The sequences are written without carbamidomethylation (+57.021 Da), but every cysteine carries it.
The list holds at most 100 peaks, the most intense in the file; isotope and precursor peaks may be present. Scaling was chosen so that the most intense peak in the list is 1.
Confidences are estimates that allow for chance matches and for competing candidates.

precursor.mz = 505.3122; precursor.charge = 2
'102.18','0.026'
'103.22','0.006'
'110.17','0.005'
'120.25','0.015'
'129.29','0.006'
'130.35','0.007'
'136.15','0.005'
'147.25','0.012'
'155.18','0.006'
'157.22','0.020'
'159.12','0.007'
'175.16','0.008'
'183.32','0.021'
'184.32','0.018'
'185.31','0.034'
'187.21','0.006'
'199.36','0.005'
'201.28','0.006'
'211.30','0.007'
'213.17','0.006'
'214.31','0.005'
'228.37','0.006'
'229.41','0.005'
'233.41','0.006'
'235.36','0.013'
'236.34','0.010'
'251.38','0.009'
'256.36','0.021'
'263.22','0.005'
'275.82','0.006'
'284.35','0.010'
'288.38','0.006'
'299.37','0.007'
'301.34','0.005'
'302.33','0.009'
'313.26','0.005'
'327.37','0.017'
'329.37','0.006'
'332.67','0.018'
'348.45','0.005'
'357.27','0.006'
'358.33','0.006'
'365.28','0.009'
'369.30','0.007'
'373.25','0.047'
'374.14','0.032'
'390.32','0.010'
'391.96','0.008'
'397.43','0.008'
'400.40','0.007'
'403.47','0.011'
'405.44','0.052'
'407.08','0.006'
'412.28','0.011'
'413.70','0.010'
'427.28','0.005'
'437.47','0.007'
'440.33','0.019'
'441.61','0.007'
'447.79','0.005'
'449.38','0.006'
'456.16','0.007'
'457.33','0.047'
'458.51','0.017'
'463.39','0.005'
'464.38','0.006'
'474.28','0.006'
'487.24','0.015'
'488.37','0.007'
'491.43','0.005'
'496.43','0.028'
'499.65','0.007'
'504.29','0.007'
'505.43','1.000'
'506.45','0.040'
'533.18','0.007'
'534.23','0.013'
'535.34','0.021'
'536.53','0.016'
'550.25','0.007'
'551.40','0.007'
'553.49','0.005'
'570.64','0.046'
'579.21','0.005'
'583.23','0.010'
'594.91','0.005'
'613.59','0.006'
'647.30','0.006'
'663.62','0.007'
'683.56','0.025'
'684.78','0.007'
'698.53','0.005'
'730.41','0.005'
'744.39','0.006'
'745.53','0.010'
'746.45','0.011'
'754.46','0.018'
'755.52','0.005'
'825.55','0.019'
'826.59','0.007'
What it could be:
1. LAAALLGAGPR, probability 99%
Modifications: none
Molecular formula: C45H80N14O12
Monoisotopic mass: 1008.6080 Da
Share of listed intensity explained: 16%
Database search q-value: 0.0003
Protein match: Lactamase, beta-like 1 (Lactbl1, S4R213)
Protein's organism: Mus musculus
Observed mass: 1008.610 Da
Matched peaks: y1 +R = 175.16 | y3 +GP = 329.37 | y4 +A = 400.40 | y5 +G = 457.33 | y6 +L = 570.64 | y7 +L = 683.56 | y8 +A = 754.46 | y9 +A = 825.55 | b2 +LA = 185.31 | b3 +A = 256.36 | b4 +A = 327.37 | b5 +L = 440.33 | b6 +L = 553.49 | b8-H2O = 663.62 | a3 = 228.37 | a4 = 299.37 | p-H2O++ = 496.43 | y5 isotope = 458.51 | y8 isotope = 755.52 | y9 isotope = 826.59

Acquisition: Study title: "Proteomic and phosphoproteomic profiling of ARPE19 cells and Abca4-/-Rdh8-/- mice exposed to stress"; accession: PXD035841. The study's record names Homo sapiens and Mus musculus. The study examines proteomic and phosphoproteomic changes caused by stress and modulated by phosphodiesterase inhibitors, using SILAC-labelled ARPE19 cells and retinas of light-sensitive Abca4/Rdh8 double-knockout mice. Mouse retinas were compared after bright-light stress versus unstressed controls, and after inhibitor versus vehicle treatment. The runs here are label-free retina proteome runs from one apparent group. Conditions of this sample: genotype: Abca4-/-Rdh8-/- double knockout; material: retina. Peptides were generated by digestion with trypsin. Acquired on Orbitrap Fusion Lumos with HCD. Fragment masses are of low resolution, good to about 0.5 m/z.